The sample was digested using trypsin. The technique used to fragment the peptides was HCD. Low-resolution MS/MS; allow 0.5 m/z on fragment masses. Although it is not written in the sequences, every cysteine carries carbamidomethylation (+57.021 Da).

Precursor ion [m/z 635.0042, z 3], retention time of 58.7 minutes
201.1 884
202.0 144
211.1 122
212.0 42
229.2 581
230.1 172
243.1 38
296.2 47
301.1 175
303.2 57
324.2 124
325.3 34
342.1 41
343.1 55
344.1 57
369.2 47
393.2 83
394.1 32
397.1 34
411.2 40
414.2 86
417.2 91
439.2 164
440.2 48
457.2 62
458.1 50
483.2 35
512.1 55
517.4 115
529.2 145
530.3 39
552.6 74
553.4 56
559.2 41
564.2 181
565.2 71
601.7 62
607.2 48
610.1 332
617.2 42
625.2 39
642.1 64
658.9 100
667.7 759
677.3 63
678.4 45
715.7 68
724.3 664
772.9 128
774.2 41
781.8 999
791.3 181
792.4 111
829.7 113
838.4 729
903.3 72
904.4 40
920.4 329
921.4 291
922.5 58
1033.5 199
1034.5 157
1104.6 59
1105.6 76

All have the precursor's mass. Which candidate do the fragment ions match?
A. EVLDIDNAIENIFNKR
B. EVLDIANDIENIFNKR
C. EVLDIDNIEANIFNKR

A, namely EVLDIDNAIENIFNKR. Matched b and y fragment ions: 18 for A, 15 for B and 15 for C.

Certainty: very strong
Labelled peaks: 303.2 y2 | 417.2 y3 | 564.2 y4 | 677.3 y5 | 791.3 y6 | 920.4 y7 | 1033.5 y8 | 517.4 y8++ | 1104.6 y9 | 610.1 y10++ | 667.7 y11++ | 724.3 y12++ | 781.8 y13++ | 838.4 y14++ | 342.1 b3 | 457.2 b4 | 211.1 b2-H2O | 324.2 b3-H2O | 201.1 a2 | 229.2 b2 or b4++ | 565.2 y4 isotope | 792.4 y6 isotope | 1034.5 y8 isotope